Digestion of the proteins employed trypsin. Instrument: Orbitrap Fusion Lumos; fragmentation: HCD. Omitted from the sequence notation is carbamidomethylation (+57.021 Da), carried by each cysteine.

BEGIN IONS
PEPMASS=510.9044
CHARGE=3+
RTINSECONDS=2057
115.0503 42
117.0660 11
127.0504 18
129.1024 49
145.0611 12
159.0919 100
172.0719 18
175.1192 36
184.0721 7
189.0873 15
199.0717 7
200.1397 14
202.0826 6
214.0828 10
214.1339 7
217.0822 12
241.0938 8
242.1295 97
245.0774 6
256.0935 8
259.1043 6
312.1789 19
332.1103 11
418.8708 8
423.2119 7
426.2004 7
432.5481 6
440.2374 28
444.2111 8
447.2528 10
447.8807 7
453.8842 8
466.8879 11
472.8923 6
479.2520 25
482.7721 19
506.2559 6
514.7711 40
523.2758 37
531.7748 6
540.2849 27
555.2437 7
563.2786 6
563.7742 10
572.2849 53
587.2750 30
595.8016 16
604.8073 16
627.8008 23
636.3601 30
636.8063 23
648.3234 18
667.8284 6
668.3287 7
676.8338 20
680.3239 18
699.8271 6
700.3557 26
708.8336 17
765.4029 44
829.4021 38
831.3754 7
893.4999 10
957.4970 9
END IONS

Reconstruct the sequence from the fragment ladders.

Precursor m/z 510.9044, charge 3+, neutral mass 1529.691 Da.

y ions read from the C-terminal end; the starting point is water plus a proton (19.018):
y1 175.1192: +156.1014 = R
y2 312.1789: +137.0597 = H
y3 440.2374: +128.0585 = Q
y4 587.2750: +147.0376 = M(+15.99)
y5 700.3557: +113.0807 = L/I
y6 829.4021: +129.0464 = E
y7 957.4970: +128.0949 = K
Taking the last y ion from MH+ leaves 573.20 = a stretch that the mass alone does not identify

Series: b; read from: N-terminus; start: a proton (1.007):
b? 115.0503: +114.0430 = a gap consistent with N, or G + G
b? 172.0719: +57.0216 = G
b? 259.1043: +87.0324 = S

Between the cleavages of b 259.1043 and y 957.4970, by the precursor mass: 315.10 = tentatively E + W, order unknown

From these steps alone: <gap 114.0430>GS<gap 315.10>KELM(+15.99)QHR. L = Leu or Ile.

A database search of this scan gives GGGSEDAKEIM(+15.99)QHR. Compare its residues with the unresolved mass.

114.0430: GG, 114.043 by calculation
315.10: EDA, 315.107 by calculation
The whole peptide comes to 1529.689 Da, against 1529.691 measured.

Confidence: 99%
Fragment ions: 175.1192 [y1 +R], 312.1789 [y2 +H], 440.2374 [y3 +Q], 587.2750 [y4 +M(+15.99)], 700.3557 [y5 +I], 829.4021 [y6 +E], 957.4970 [y7 +K], 479.2520 [y7++], 514.7711 [y8++ +A], 572.2849 [y9++ +D], 636.8063 [y10++ +E], 680.3239 [y11++ +S], 453.8842 [y11+++], 708.8336 [y12++ +G], 472.8923 [y12+++], 115.0503 [b2 +GG], 172.0719 [b3 +G], 259.1043 [b4 +S], 423.2119 [y3-NH3], 523.2758 [y4-CH4SO], 636.3601 [y5-CH4SO], 765.4029 [y6-CH4SO], 893.4999 [y7-CH4SO], 447.2528 [y7-CH4SO++], 482.7721 [y8-CH4SO++], 506.2559 [y8-NH3++], 540.2849 [y9-CH4SO++], 563.2786 [y9-H2O++], 563.7742 [y9-NH3++], 604.8073 [y10-CH4SO++], 627.8008 [y10-H2O++], 648.3234 [y11-CH4SO++], 676.8338 [y12-CH4SO++], 699.8271 [y12-H2O++], 241.0938 [b4-H2O], 117.0660 [int. GS-CO], 127.0504 [int. GS-H2O], 145.0611 [int. GS], 184.0721 [int. GGS-H2O], 189.0873 [int. SE-CO], 199.0717 [int. SE-H2O], 200.1397 [int. AK], 202.0826 [int. GGS], 217.0822 [int. SE], 245.0774 [int. ED], 332.1103 [int. SED], 444.2111 [int. EDAK]